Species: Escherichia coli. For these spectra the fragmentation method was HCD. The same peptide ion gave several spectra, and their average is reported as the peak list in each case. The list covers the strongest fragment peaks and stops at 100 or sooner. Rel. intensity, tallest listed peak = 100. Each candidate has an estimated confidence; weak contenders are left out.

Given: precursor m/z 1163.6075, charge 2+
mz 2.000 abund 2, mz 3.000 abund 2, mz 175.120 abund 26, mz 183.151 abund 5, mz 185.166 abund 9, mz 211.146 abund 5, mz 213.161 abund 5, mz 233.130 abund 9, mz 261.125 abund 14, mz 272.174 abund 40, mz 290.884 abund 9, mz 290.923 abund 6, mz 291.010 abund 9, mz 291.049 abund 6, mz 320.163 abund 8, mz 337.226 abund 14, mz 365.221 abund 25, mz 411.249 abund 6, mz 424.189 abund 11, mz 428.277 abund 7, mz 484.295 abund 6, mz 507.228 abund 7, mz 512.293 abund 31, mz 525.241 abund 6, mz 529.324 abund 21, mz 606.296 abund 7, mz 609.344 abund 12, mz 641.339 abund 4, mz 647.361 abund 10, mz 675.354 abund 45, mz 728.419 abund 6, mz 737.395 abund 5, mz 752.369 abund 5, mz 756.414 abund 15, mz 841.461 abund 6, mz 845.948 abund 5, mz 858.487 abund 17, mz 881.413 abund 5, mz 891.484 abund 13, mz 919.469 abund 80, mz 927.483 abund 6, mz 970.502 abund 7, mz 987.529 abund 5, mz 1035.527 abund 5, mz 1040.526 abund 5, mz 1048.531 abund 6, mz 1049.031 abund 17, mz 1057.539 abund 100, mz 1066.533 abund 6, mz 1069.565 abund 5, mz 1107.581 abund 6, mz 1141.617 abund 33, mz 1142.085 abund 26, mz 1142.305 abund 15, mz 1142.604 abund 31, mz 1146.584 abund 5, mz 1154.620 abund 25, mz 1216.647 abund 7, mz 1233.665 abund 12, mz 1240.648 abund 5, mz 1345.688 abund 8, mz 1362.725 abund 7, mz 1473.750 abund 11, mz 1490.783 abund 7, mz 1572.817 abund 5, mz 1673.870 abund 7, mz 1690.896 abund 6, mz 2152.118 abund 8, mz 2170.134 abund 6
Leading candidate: LVPYYTVQEFVESLETPRR, almost certain
Formula: C107H164N26O32
Bond coverage: 13 of 18
Fragment annotation:
ion	m/z
y1	175.120
y3	428.277
y4	529.324
y7	858.487
y8	987.529
y10	1233.665
y11	1362.725
y12	1490.783
y14	1690.896
y14(2+)	845.948
y15(2+)	927.483
y17(2+)	1057.539
b2	213.161
b6	737.395
b10	1240.648
b18	2152.118
y3-NH3	411.249
y4-NH3	512.293
y5-NH3	641.339
y7-NH3	841.461
y8-NH3	970.502
y9-NH3	1069.565
y10-NH3	1216.647
y11-NH3	1345.688
y12-NH3	1473.750
y13-NH3	1572.817
y14-NH3	1673.870
y17-H2O(2+)	1048.531
y17-NH3(2+)	1049.031
a2	185.166
precursor-H2O(2+)	1154.620
int PY-CO	233.130
int PY	261.125
int PYY	424.189
int PYYT	525.241
int PYYTVQ	752.369